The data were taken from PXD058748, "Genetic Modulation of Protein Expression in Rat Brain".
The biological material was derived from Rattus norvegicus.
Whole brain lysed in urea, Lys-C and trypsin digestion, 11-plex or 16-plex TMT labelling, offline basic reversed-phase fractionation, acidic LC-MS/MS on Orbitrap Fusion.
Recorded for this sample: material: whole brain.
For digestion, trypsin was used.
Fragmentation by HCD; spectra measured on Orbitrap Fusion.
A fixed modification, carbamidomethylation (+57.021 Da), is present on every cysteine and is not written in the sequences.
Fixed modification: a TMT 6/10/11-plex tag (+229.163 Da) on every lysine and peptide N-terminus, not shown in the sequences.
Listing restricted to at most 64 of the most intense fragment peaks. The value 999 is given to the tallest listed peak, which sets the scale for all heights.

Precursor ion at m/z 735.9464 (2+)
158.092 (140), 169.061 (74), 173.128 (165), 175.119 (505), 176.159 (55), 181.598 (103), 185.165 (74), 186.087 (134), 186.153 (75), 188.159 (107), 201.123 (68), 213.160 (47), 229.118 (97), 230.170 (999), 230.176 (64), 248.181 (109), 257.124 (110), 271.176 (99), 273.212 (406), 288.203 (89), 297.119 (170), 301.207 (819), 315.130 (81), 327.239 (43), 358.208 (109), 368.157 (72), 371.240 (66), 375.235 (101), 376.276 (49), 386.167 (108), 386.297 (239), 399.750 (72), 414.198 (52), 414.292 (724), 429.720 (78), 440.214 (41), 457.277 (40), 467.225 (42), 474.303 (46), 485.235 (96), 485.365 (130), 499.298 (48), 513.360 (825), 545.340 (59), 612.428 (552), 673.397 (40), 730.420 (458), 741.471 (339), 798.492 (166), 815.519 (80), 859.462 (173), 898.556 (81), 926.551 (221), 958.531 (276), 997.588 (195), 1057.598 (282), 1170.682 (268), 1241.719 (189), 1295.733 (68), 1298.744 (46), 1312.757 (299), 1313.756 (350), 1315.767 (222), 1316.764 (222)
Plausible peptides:
- ALVVEGQAVSLR | very high
Modified residues: only the fixed ones
Elemental formula: C62[13C]4H116N17[15N]O19
Monoisotopic mass: 1469.8769 Da
Precursor error: +0.9 ppm
Share of listed intensity explained: 78%
Bonds covered: 11 of 11
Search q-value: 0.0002
Precursor neutral mass: 1469.878 Da
Order taken from the database: none
Peak labels:
- cleaved tag, 230.170
- b3, 513.360
- b1, 301.207
- b2, 414.292
- b4, 612.428
- y1, 175.119
- y7, 730.420
- a1, 273.212
- b5, 741.471
- y10, 1057.598
- y9, 958.531
- y11, 1170.682
- a2, 386.297
- b7, 926.551
- b8, 997.588
- y8, 859.462
- internal EGQ-H2O, 297.119
- b6, 798.492
- internal SL-CO, 173.128
- y1-NH3, 158.092
- internal GQ, 186.087
- a3, 485.365
- internal GQA, 257.124
- y3-NH3, 358.208
- internal EGQA, 386.167
- y3, 375.235
- y2-NH3, 271.176
- internal VE, 229.118
- y2, 288.203
- internal EGQ, 315.130
- a7, 898.556
- internal LV-CO, 185.165
- internal SL, 201.123
- y5, 545.340
- internal VEGQ, 414.198
- internal LV, 213.160
- y4, 474.303
- y6, 673.397
- y4-NH3, 457.277